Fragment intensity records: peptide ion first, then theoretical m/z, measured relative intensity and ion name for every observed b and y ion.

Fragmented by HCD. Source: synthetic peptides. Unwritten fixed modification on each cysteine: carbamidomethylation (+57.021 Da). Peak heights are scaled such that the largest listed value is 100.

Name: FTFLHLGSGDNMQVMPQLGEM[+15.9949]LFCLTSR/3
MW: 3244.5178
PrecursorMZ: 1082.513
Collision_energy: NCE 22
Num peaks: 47
175.119 3 y1
262.151 8 y2
363.199 10 y3
476.283 5 y4
636.313 15 y5
646.335 2 b5
660.806 2 b12²⁺
671.828 5 y11²⁺
724.835 19 b13²⁺
759.419 2 b6
774.369 42 b14²⁺
783.382 11 y6
784.384 100 y13²⁺
816.440 1 b7
839.889 21 b15²⁺
849.904 22 y14²⁺
888.416 1 b16²⁺
896.466 5 y7
899.438 4 y15²⁺
952.445 7 b17²⁺
963.468 2 y16²⁺
1008.987 13 b18²⁺
1028.988 1 y17²⁺
1037.498 2 b19²⁺
1043.501 4 y8
1075.521 2 b10
1102.019 1 b20²⁺
1143.523 2 y19²⁺
1172.544 5 y9
1175.537 3 b21²⁺
1189.564 2 b11
1229.565 23 y10
1232.079 3 b22²⁺
1300.602 1 y23²⁺
1305.613 3 b23²⁺
1320.604 3 b12
1342.649 6 y11
1385.628 1 b24²⁺
1442.170 1 b25²⁺
1448.663 5 b13
1470.708 2 y12
1547.731 12 b14
1549.732 5 y27²⁺
1567.761 40 y13
1678.772 25 b15
1698.801 5 y14
1797.870 1 y15

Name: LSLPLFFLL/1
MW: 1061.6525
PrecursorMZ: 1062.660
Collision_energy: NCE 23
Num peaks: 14
201.123 1 b2
245.186 1 y2
314.207 1 b3
392.254 1 y3
411.260 4 b4
524.344 9 b5
539.323 5 y4
652.407 1 y5
671.413 22 b6
749.460 100 y6
818.481 38 b7
862.544 18 y7
931.565 22 b8
949.576 1 y8

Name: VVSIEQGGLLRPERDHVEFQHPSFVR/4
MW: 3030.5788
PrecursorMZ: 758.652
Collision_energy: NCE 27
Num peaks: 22
175.119 3 y1
199.144 16 b2
286.176 5 b3
303.174 3 y5²⁺
508.288 1 y4
605.341 11 y5
742.399 2 y6
764.069 1 b20³⁺
792.749 4 y20³⁺
809.756 1 b21³⁺
835.435 9 y21³⁺
878.449 17 y22³⁺
916.144 9 y23³⁺
940.464 4 y15²⁺
945.155 100 y24³⁺
978.177 11 y25³⁺
1008.037 1 b18²⁺
1017.526 1 y8
1131.598 1 y18²⁺
1145.601 4 b20²⁺
1214.130 1 b21²⁺
1382.696 2 y11

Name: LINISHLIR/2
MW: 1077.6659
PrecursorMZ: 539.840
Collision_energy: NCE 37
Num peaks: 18
175.119 18 y1
227.175 23 b2
269.677 3 y4²⁺
288.203 6 y2
313.193 5 y5²⁺
341.218 19 b3
369.735 3 y6²⁺
401.287 9 y3
426.756 9 y7²⁺
454.302 1 b4
483.298 9 y8²⁺
538.346 19 y4
625.378 62 y5
678.393 5 b6
738.462 25 y6
791.477 1 b7
852.505 100 y7
965.589 8 y8

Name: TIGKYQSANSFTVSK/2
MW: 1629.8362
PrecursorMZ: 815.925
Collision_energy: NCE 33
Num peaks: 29
147.113 36 y1
215.139 39 b2
234.145 100 y2
272.160 10 b3
333.213 28 y3
400.255 11 b4
434.261 42 y4
525.764 8 b10²⁺
563.319 42 b5
581.329 19 y5
616.301 4 y11²⁺
649.822 5 b12²⁺
668.361 29 y6
680.349 18 y12²⁺
691.377 14 b6
708.859 37 y13²⁺
765.402 13 y14²⁺
778.409 5 b7
782.404 25 y7
849.446 6 b8
853.441 27 y8
940.473 72 y9
963.489 6 b9
1050.521 18 b10
1068.532 46 y10
1231.595 84 y11
1298.638 5 b12
1359.690 6 y12
1416.712 33 y13